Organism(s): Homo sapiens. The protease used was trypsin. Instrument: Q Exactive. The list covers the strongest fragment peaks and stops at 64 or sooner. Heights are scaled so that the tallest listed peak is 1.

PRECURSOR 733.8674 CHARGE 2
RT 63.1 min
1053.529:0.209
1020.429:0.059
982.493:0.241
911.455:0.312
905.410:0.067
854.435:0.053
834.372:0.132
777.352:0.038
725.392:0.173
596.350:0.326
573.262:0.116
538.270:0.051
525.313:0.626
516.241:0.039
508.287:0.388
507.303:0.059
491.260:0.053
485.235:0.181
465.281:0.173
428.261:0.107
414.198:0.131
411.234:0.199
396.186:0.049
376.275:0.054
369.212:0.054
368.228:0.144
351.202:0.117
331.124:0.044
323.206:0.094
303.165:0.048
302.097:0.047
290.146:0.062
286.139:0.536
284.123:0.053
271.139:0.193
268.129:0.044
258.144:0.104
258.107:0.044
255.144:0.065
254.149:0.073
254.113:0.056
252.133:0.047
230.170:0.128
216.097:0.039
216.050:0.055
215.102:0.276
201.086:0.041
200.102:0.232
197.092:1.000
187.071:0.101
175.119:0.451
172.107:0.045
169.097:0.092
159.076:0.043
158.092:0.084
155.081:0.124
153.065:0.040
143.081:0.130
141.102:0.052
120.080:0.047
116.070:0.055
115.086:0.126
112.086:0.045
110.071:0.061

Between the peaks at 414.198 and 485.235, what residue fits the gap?
The separation is 71.037, consistent with alanine (A) at residue mass 71.037.

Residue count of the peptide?
It has 15 residues.

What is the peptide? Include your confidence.
[+42.0106]-TAAQAAGEEAPPGVR - secure, 99%

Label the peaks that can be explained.
112.086 -> immonium R-NH3; 115.086 -> AA-CO internal; 116.070 -> a1; 141.102 -> AP-CO internal; 143.081 -> AA internal; 155.081 -> PG internal; 158.092 -> y1-NH3; 159.076 -> GE-CO internal; 169.097 -> AP internal; 172.107 -> AQ-CO internal; 175.119 -> y1; 187.071 -> GE internal; 197.092 -> b2-H2O; 200.102 -> AQ internal; 201.086 -> EA internal; 215.102 -> b2; 252.133 -> PPG internal; 254.149 -> PGV internal; 258.107 -> AGE internal; 258.144 -> a3; 268.129 -> b3-H2O; 271.139 -> AAQ internal; 286.139 -> b3; 351.202 -> PPGV internal; 396.186 -> b4-H2O; 411.234 -> y4-NH3; 414.198 -> b4; 428.261 -> y4; 485.235 -> b5; 508.287 -> y5-NH3; 525.313 -> y5; 596.350 -> y6; 725.392 -> y7; 854.435 -> y8; 911.455 -> y9; 982.493 -> y10; 1053.529 -> y11

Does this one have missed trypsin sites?
Missed sites: 0.